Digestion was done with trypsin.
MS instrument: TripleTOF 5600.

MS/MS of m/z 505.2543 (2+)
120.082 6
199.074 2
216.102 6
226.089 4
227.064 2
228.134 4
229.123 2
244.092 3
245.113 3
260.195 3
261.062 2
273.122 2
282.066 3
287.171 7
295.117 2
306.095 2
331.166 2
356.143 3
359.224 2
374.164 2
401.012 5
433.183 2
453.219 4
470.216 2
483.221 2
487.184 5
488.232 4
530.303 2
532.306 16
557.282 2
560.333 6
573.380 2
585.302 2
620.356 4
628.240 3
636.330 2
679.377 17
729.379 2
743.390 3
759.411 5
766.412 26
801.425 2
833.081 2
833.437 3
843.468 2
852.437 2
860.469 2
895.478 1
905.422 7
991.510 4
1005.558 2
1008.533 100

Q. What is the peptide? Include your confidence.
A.
1. NESFGNTIK - fairly confident, 95%

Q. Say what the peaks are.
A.
* 120.082 = imm(F)
* 216.102 = a2
* 227.064 = b2-NH3
* 244.092 = b2
* 260.195 = y2
* 532.306 = y5
* 679.377 = y6
* 766.412 = y7

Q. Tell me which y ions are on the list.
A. y2, y5, y6 and y7.